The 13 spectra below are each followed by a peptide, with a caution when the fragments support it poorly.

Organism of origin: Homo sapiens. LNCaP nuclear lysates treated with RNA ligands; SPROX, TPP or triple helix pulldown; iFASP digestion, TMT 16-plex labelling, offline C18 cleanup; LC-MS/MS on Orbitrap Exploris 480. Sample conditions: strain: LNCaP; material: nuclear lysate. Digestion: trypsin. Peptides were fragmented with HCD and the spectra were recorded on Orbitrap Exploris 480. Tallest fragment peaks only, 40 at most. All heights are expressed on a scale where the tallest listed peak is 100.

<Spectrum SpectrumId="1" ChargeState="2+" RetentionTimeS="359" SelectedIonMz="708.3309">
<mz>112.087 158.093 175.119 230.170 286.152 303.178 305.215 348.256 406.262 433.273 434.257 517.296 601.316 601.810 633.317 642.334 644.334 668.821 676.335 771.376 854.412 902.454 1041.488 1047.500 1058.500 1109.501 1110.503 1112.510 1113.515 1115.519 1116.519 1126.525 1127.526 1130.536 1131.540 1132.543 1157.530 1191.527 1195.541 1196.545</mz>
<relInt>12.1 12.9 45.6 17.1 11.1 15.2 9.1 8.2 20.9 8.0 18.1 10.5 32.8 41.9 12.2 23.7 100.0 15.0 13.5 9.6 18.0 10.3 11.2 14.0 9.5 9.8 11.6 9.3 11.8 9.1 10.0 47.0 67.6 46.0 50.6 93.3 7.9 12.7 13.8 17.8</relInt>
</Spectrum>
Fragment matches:
* 112.087 = R-17 immonium
* 158.093 = y1-17
* 175.119 = y1
* 286.152 = y2-17
* 303.178 = y2
* 305.215 = whole tag
* 406.262 = a1
* 434.257 = b1
* 517.296 = b2-64
* 642.334 = y5-64
* 676.335 = parent-64(2+)
* 771.376 = y6-64
* 902.454 = b5-64
Potential peptides:
1. [TMTpro]-EM[Oxidation]EQQM[Oxidation]QR, fairly high
Modifications: a TMTpro tag on the N-terminus, oxidation on M2 and oxidation on M6
Monoisotopic mass: 1414.6505 Da
Mass error: -2.3 ppm
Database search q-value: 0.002
Protein match: Carnitine O-palmitoyltransferase 1, liver isoform (CPT1A, P50416)
Organism: Homo sapiens

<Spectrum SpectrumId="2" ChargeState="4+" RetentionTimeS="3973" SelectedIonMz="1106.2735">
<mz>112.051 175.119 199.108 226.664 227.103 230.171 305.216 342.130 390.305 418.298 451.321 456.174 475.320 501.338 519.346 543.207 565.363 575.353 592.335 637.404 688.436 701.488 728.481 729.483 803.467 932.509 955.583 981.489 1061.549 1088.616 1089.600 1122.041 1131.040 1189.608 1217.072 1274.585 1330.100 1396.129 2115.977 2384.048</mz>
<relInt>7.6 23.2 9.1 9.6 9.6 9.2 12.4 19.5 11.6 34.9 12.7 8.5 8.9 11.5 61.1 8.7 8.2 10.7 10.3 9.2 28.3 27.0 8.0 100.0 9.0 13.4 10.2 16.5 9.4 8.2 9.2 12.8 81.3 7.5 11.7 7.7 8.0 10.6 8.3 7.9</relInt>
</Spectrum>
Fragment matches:
* 175.119 = y1
* 199.108 = TP internal
* 227.103 = PE internal
* 305.216 = whole tag
* 342.130 = PED internal
* 390.305 = a1
* 418.298 = b1
* 456.174 = PEDN internal
* 501.338 = b2-18
* 519.346 = b2
* 543.207 = PEDNS internal
* 575.353 = y5
* 688.436 = y6
* 701.488 = a4
* 729.483 = b4
* 803.467 = y7
* 932.509 = y8
* 955.583 = b6
* 981.489 = y16(2+)
* 1061.549 = y9
* 1122.041 = y19-18(2+)
* 1131.040 = y19(2+)
* 1189.608 = y10
* 1217.072 = y21(2+)
* 1274.585 = y22(2+)
* 1330.100 = y23-17(2+)
* 1396.129 = y24(2+)
* 2115.977 = b35-17(2+)
Potential peptides:
1. [TMTpro]-LTPLPEDNSM[Oxidation]NVDQDGDPSDRMEVQEQEEDISSLIR, fairly high
Modifications: a TMTpro tag on the N-terminus and oxidation on M10
Monoisotopic mass: 4421.0447 Da
Mass error: +4.6 ppm
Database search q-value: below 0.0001
Protein match: DNA-dependent protein kinase catalytic subunit (PRKDC, P78527)
Organism: Homo sapiens

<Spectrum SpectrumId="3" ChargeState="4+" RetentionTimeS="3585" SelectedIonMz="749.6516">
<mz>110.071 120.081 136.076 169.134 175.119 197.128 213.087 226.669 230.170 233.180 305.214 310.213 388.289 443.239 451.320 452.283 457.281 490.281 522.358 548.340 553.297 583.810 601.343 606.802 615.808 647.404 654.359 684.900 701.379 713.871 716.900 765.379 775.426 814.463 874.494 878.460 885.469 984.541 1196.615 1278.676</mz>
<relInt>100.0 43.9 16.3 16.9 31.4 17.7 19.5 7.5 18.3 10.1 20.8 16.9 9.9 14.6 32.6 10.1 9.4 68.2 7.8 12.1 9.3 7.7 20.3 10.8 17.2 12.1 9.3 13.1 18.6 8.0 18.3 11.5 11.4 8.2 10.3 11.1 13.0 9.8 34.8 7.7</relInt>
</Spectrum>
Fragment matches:
* 110.071 = H immonium
* 120.081 = F immonium
* 169.134 = PV-28 internal
* 175.119 = y1
* 197.128 = PV internal
* 213.087 = PD internal
* 305.214 = whole tag
* 310.213 = PVL internal
* 443.239 = y7(2+)
* 457.281 = PVLF internal
* 553.297 = b2
* 601.343 = y5
* 606.802 = b8-18(2+)
* 615.808 = b8(2+)
* 701.379 = b4-64
* 713.871 = b10(2+)
* 765.379 = b4
* 814.463 = b5-64
* 874.494 = y15-18(2+)
* 878.460 = b5
* 885.469 = y7
* 984.541 = y8
* 1196.615 = y10
Potential peptides:
1. [TMTpro]-TM[Oxidation]PDLHSQPVLFIPDVHFANLQR, fairly high
Modifications: a TMTpro tag on the N-terminus and oxidation on M2
Monoisotopic mass: 2994.5710 Da
Mass error: +2.1 ppm
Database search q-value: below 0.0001
Protein match: Grainyhead-like protein 2 homolog (GRHL2, Q6ISB3)
Organism: Homo sapiens

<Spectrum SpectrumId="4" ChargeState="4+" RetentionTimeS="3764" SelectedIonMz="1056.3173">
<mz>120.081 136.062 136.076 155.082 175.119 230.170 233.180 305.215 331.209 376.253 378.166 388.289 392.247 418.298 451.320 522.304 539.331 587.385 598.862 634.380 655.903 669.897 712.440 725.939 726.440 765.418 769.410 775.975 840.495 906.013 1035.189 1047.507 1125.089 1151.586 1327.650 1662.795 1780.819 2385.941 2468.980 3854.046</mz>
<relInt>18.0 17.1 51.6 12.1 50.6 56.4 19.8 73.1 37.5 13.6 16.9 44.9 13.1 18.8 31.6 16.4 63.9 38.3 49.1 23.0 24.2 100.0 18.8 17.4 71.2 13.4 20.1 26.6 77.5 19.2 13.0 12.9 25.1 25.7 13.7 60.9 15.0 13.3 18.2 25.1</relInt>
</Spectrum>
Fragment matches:
* 120.081 = F immonium
* 136.076 = Y immonium
* 155.082 = PG internal
* 175.119 = y1
* 305.215 = whole tag
* 392.247 = b1
* 522.304 = y5-17
* 539.331 = y5
* 587.385 = PGK[TMTpro] internal
* 598.862 = b6(2+)
* 634.380 = b7(2+)
* 669.897 = b8(2+)
* 726.440 = b9(2+)
* 775.975 = b10(2+)
* 840.495 = b11(2+)
* 906.013 = b12(2+)
* 1151.586 = y10
* 1327.650 = y21-18(2+)
* 1662.795 = y15-64
Potential peptides:
1. [TMTpro]-SLK[TMTpro]SGDAAIVEMVPGK[TMTpro]PM[Oxidation]CVESFSQYPPLGR, fairly high
Modifications: a TMTpro tag on the N-terminus, a TMTpro tag on K3, a TMTpro tag on K16 and oxidation on M18
Monoisotopic mass: 4221.2458 Da
Mass error: -1.3 ppm
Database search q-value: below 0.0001
Protein match: Elongation factor 1-alpha 2 (EEF1A2, Q05639)
Organism: Homo sapiens

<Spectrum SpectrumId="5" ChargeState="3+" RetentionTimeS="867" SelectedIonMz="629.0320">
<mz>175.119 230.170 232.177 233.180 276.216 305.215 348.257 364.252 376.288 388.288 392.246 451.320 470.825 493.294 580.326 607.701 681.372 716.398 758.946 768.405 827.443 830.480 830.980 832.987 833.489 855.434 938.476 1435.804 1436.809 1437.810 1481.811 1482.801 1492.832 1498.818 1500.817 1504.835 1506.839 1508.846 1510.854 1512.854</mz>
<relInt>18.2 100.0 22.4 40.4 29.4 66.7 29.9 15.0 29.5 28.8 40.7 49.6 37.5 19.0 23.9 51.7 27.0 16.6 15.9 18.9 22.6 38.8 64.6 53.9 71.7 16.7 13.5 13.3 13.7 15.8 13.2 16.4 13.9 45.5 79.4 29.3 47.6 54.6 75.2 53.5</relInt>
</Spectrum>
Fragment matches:
* 305.215 = whole tag
* 364.252 = a1
* 392.246 = b1
* 451.320 = y1
* 493.294 = b2
* 580.326 = b3
* 607.701 = parent-64(3+)
* 681.372 = b4
* 768.405 = b5
* 827.443 = a6
* 855.434 = b6
* 938.476 = b7-64
Potential peptides:
1. [TMTpro]-STSTSSM[Oxidation]K[TMTpro]K[TMTpro], fairly high
Modifications: a TMTpro tag on the N-terminus, oxidation on M7, a TMTpro tag on K8 and a TMTpro tag on K9
Monoisotopic mass: 1884.0808 Da
Mass error: -3.5 ppm
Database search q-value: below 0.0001
Protein match: Microtubule-associated protein 4 (MAP4, P27816)
Organism: Homo sapiens

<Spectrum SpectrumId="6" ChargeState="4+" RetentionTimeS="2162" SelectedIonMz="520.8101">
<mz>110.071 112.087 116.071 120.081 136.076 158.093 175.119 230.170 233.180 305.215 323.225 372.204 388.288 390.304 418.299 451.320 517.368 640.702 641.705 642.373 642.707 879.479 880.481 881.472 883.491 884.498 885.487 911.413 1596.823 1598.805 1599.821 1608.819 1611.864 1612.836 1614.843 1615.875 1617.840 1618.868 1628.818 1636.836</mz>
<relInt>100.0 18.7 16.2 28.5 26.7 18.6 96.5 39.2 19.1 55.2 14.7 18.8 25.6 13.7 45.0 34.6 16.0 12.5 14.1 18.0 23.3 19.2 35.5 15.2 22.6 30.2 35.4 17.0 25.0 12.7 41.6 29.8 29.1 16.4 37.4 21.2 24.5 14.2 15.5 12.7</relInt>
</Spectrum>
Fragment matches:
* 112.087 = R-17 immonium
* 158.093 = y1-17
* 175.119 = y1
* 305.215 = whole tag
* 911.413 = y7
Potential peptides:
1. [TMTpro]-K[TMTpro]K[TMTpro]MMEIMTR, fairly high
Modifications: a TMTpro tag on the N-terminus, a TMTpro tag on K1 and a TMTpro tag on K2
Monoisotopic mass: 2079.2188 Da
Mass error: -3.6 ppm
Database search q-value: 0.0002
Protein match: Small ribosomal subunit protein eS1 (RPS3A, P61247)
Organism: Homo sapiens

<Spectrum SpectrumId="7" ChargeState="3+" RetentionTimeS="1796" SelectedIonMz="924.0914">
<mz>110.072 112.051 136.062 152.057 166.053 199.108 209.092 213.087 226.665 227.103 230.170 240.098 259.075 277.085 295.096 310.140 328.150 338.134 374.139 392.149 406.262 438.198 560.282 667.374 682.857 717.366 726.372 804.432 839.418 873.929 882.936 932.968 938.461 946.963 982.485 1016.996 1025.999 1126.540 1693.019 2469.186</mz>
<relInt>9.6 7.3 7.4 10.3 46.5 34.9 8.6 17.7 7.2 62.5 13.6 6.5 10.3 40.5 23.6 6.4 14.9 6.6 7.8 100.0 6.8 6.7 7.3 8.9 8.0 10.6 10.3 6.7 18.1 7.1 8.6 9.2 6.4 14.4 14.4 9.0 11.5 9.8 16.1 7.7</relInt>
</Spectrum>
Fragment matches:
* 110.072 = H immonium
* 166.053 = y1
* 199.108 = PE-28 internal
* 209.092 = PE-18 internal
* 227.103 = PE internal
* 277.085 = y2-18
* 295.096 = y2
* 328.150 = y3-64
* 374.139 = y3-18
* 392.149 = y3
* 406.262 = b1
* 667.374 = b3
* 682.857 = b8(2+)
* 717.366 = b9-18(2+)
* 726.372 = b9(2+)
* 804.432 = b4
* 839.418 = b11(2+)
* 873.929 = b12-18(2+)
* 882.936 = b12(2+)
* 946.963 = b13(2+)
* 982.485 = b14(2+)
* 1016.996 = b15-18(2+)
* 1025.999 = b15(2+)
Potential peptides:
1. [TMTpro]-TNFHQRFESPESQASAEQPEM[Oxidation], high
Modifications: a TMTpro tag on the N-terminus and oxidation on M21
Monoisotopic mass: 2769.2625 Da
Mass error: -3.7 ppm
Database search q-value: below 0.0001
Protein match: Vacuolar protein sorting-associated protein 26A (VPS26A, O75436)
Organism: Homo sapiens

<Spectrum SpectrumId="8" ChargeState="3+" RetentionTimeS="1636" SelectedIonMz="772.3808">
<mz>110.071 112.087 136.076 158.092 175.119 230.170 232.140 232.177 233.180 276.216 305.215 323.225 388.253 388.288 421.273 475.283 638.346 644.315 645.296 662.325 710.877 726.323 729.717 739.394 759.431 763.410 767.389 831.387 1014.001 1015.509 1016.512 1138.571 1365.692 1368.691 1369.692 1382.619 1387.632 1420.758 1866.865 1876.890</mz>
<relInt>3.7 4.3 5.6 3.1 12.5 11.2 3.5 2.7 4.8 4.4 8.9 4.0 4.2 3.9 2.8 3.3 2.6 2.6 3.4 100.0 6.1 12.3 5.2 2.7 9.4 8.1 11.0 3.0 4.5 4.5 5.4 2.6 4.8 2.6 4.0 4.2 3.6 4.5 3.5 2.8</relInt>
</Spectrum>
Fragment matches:
* 112.087 = R-17 immonium
* 136.076 = Y immonium
* 158.092 = y1-17
* 175.119 = y1
* 305.215 = whole tag
* 475.283 = b2-64
* 638.346 = b3-64
* 662.325 = y6-64
* 726.323 = y6
* 767.389 = b4-64
* 831.387 = b4
* 1369.692 = y9-18
* 1420.758 = y10-64
Potential peptides:
1. [TMTpro]-M[Oxidation]SYEPNK[TMTpro]DPYGSM[Oxidation]R, low

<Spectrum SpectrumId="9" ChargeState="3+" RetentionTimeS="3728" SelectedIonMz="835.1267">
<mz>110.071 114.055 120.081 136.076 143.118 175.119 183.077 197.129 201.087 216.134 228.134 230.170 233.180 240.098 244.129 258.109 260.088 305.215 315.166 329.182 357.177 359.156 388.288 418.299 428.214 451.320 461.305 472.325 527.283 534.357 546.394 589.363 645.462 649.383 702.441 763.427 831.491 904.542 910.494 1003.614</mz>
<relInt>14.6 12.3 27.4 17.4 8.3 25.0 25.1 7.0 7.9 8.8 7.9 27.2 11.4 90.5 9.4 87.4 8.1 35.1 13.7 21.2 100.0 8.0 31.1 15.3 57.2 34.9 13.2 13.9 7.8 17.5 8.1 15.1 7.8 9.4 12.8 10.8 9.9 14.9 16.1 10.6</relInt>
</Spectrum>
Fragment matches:
* 114.055 = b1
* 120.081 = F immonium
* 183.077 = b2-18
* 201.087 = b2
* 228.134 = GVA internal
* 240.098 = b3-18
* 244.129 = SGV internal
* 258.109 = b3
* 260.088 = SDG internal
* 305.215 = whole tag
* 315.166 = SGVA internal
* 329.182 = a4
* 357.177 = b4
* 359.156 = VSDG internal
* 428.214 = b5
* 451.320 = y1
* 527.283 = b6
* 534.357 = y2-64
* 546.394 = IK[TMTpro] internal
* 645.462 = VIK[TMTpro] internal
* 649.383 = y3-64
* 763.427 = y4-64
* 910.494 = y5-64
Potential peptides:
1. [Acetyl]-ASGVAVSDGVIK[TMTpro]VFNDM[Oxidation]K[TMTpro], fairly high
Modifications: acetylation on the N-terminus, a TMTpro tag on K12, oxidation on M17 and a TMTpro tag on K18
Monoisotopic mass: 2502.3649 Da
Mass error: -2.6 ppm
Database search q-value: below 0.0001
Protein match: Cofilin-1 (CFL1, P23528)
Organism: Homo sapiens

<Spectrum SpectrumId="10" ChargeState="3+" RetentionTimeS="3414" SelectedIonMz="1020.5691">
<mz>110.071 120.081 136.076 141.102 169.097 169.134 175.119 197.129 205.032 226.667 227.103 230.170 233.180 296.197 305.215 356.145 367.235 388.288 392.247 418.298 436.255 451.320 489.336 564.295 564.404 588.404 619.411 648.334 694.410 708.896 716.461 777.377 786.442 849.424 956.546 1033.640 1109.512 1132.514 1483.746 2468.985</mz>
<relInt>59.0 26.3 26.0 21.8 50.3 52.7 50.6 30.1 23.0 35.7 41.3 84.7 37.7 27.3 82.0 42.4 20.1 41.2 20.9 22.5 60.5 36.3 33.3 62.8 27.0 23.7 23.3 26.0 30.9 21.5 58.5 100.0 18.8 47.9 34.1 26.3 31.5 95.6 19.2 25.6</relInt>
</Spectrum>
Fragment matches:
* 305.215 = whole tag
* 392.247 = b1
* 564.295 = b3
* 564.404 = y2
* 849.424 = b6
* 1109.512 = b8
Potential peptides:
1. [TMTpro]-SGDLGDMEPLK[TMTpro]GTTPLM[Oxidation]QK[TMTpro]I, low
2. [TMTpro]-SGDLGDM[Oxidation]EPLK[TMTpro]GTTPLMQK[TMTpro]I, low
The fragments leave the site open.
Protein match: Isoform 1AC of Catenin delta-1 (CTNND1, O60716-3)
Organism: Homo sapiens

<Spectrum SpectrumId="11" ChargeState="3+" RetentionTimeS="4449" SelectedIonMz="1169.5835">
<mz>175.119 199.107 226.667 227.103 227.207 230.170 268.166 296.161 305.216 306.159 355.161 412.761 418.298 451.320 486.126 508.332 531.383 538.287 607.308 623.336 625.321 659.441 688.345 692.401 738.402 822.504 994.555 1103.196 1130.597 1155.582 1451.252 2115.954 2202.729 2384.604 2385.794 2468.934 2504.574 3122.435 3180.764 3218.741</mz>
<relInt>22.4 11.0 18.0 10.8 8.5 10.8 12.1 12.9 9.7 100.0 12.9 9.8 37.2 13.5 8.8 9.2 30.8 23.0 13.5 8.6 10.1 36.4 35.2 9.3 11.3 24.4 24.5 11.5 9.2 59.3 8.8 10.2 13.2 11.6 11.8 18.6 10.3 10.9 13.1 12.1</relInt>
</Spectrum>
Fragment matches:
* 175.119 = y1
* 199.107 = PT internal
* 227.103 = PE internal
* 268.166 = PVA internal
* 296.161 = PPT internal
* 305.216 = whole tag
* 306.159 = y2
* 355.161 = PEQ internal
* 418.298 = b1
* 531.383 = b2
* 538.287 = PPTLE internal
* 625.321 = PPTLES internal
* 659.441 = b3
* 688.345 = y6
* 822.504 = b4
* 994.555 = b6
* 1155.582 = y10
Potential peptides:
1. [TMTpro]-LLQYGDM[Oxidation]EEGASPPTLESLPEQLPVADMR, fairly high
Modifications: a TMTpro tag on the N-terminus and oxidation on M7
Monoisotopic mass: 3505.7281 Da
Mass error: +0.2 ppm
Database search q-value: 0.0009
Protein match: Engulfment and cell motility protein 3 (ELMO3, Q96BJ8)
Organism: Homo sapiens

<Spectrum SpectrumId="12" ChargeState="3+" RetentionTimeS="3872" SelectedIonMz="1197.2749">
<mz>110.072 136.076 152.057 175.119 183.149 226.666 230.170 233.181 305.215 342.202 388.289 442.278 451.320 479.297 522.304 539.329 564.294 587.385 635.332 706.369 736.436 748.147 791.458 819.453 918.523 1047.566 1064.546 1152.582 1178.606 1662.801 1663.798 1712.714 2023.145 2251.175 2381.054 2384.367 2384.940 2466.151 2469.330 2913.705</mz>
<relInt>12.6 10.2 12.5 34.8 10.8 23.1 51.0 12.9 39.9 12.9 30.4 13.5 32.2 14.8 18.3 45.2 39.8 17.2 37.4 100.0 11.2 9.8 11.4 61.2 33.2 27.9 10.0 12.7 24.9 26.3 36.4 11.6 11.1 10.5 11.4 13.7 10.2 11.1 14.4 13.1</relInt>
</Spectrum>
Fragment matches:
* 136.076 = Y immonium
* 175.119 = y1
* 305.215 = whole tag
* 342.202 = IVE internal
* 442.278 = y4
* 522.304 = y5-17
* 539.329 = y5
* 564.294 = b3
* 587.385 = PGK[TMTpro] internal
* 635.332 = b4
* 706.369 = b5
* 791.458 = a6
* 819.453 = b6
* 918.523 = b7
* 1047.566 = b8
* 1064.546 = y9
* 1178.606 = b9
* 1662.801 = y15-64
* 1663.798 = y15-64 13C
Potential peptides:
1. [TMTpro]-SGDAAIVEMVPGK[TMTpro]PM[Oxidation]CVESFSQYPPLGR, fairly high
Modifications: a TMTpro tag on the N-terminus, a TMTpro tag on K13 and oxidation on M15
Monoisotopic mass: 3588.8276 Da
Mass error: -6.9 ppm
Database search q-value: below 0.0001
Protein match: Elongation factor 1-alpha 2 (EEF1A2, Q05639)
Organism: Homo sapiens

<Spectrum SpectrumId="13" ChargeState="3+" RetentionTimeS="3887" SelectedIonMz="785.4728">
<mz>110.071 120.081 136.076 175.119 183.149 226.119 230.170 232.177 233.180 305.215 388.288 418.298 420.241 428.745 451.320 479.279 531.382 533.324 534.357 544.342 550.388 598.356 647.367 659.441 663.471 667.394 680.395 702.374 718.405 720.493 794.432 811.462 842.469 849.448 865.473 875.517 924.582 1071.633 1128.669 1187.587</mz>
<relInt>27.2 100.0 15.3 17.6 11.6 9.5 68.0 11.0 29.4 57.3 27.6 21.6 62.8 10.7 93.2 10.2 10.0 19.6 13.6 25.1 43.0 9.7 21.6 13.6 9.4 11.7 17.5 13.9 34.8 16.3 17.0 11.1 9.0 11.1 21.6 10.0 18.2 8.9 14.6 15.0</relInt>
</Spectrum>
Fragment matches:
* 120.081 = F immonium
* 305.215 = whole tag
* 420.241 = b1
* 451.320 = y1
* 533.324 = b2
* 550.388 = y2
* 663.471 = y3
* 680.395 = b3
* 720.493 = y4
* 794.432 = b4
* 924.582 = y6
* 1128.669 = y8
Potential peptides:
1. [TMTpro]-DIFNK[TMTpro]GFGFGLVK[TMTpro], high
Modifications: a TMTpro tag on the N-terminus, a TMTpro tag on K5 and a TMTpro tag on K13
Monoisotopic mass: 2353.3980 Da
Mass error: -0.6 ppm
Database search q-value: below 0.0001
Protein match: Non-selective voltage-gated ion channel VDAC2 (VDAC2, P45880)
Organism: Homo sapiens